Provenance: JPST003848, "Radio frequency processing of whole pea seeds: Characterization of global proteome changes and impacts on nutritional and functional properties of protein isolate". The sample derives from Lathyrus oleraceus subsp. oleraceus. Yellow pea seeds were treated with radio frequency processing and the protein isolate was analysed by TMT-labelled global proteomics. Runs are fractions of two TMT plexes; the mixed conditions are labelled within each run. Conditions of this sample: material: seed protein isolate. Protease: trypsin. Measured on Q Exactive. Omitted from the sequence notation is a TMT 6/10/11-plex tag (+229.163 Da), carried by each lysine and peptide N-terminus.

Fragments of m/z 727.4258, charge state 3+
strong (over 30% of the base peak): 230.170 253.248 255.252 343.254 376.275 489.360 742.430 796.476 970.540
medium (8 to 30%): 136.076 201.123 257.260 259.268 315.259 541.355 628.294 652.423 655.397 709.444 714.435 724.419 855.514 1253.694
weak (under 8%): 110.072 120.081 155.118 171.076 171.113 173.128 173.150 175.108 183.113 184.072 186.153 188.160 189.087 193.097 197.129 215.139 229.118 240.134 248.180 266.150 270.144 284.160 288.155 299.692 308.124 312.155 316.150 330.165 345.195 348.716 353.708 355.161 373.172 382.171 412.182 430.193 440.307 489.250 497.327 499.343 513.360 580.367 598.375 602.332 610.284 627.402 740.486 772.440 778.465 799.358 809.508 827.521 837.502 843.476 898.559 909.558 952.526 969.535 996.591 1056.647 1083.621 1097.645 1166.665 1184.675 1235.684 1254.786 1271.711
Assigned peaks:
y1 376.275
y2 489.360
y3 652.423
y4 709.444
y5 796.476
y6 909.558
y7 996.591
y8 1097.645
b1 343.254
b2 440.307
b3 541.355
b4 598.375
b5 655.397
b6 742.430
b7 855.514
b8 970.540
b9 1083.621
b10 1184.675
b11 1271.711
y5-H2O 778.465
b4-H2O 580.367
b6-H2O 724.419
b7-H2O 837.502
b8-H2O 952.526
b10-H2O 1166.665
b11-H2O 1253.694
a1 315.259
a3 513.360
a5 627.402
a6 714.435
a7 827.521
TS-H2O internal 171.076
SL-CO internal 173.128
SL-H2O internal 183.113
TS internal 189.087
IT-H2O internal 197.129
SL internal 201.123
IT internal 215.139
LD internal 229.118
SIS-H2O internal 270.144
SIS internal 288.155
SGY internal 308.124
DIT-H2O internal 312.155
SLD internal 316.150
DIT internal 330.165
GSLD internal 373.172
imm Y 136.076
tag ion 230.170
What it could be:
  LPTGGSLDITSISGYLK (prob. 99%)
Monoisotopic mass: 2179.2506 Da
Mass error: +2.3 ppm
Share of listed intensity explained: 76%
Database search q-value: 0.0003
Protein match: Red chlorophyll catabolite reductase (KIW84_020171, A0A9D4Y5M4)
Organism: Pisum sativum
Neutral mass: 2179.256 Da
Residues the ladder does not order: none